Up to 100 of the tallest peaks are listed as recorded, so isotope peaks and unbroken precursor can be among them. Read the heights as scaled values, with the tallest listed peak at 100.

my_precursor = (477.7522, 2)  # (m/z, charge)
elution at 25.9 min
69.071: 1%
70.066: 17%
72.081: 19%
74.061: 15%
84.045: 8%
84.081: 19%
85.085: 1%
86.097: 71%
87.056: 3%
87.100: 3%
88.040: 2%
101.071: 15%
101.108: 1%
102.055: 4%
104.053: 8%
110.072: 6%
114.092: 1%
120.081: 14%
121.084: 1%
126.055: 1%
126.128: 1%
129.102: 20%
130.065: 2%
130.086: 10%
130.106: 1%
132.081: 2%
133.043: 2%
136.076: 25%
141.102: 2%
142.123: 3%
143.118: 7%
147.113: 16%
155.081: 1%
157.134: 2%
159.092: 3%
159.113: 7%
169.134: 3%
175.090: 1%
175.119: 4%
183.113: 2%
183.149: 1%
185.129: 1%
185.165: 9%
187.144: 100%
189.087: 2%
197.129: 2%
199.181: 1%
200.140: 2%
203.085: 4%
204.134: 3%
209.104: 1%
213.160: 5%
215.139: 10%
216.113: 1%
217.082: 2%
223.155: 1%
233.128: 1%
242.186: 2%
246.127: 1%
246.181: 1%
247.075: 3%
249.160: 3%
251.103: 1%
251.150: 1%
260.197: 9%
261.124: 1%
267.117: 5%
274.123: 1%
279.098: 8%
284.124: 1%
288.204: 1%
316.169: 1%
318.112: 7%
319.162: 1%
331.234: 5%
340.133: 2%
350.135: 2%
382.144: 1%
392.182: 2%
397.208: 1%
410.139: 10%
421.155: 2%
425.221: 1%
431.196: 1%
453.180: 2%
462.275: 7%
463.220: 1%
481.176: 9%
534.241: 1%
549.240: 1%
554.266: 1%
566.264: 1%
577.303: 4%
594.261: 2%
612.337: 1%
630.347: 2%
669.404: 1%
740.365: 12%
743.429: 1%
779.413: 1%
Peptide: TLYDMAIK
Chance of being right: 0.99
PTMs: none | Formula: C43H71N9O13S | Calculated monoisotopic mass: 953.4892 Da | Precursor mass error: +0.7 ppm | Bond coverage: 6 of 7 | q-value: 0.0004 | Protein: Protein FAM33A (PF3D7_0307500, O97253) | Observed mass: 953.490 Da | Residues the ladder does not order: T1-L2
Peak assignments: 187.144 a2; 86.097 L/I immonium; 136.076 Y immonium; 129.102 y1-H2O; 84.081 K-NH3 immonium; 147.113 y1; 74.061 a1; 740.365 y6; 410.139 int. YDM; 130.086 y1-NH3; 215.139 b2; 260.197 y2; 481.176 int. YDMA; 104.053 M immonium; 279.098 int. YD; 318.112 int. DMA; 462.275 y4; 331.234 y3; 577.303 y5; 203.085 int. MA; 87.100 L/I immonium iso1; 247.075 int. DM; 88.040 D immonium; 197.129 b2-H2O; 157.134 int. AI-CO; 392.182 int. LYD; 242.186 y2-H2O; 431.196 int. DMAI; 130.106 y1-H2O iso1; 101.108 K immonium; 185.129 int. AI; 316.169 int. MAI; 251.103 int. YD-CO; 85.085 K-NH3 immonium iso1; 175.090 int. MA-CO

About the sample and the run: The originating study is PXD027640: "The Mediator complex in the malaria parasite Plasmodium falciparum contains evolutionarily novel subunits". This one is from Plasmodium falciparum 3D7. Conditions of this sample: strain: 3D7; genotype: PfMed31 HA-tagged; treatment: bait: PfMed31-HA. Protease for the digest: trypsin. Instrument for these spectra: Q Exactive.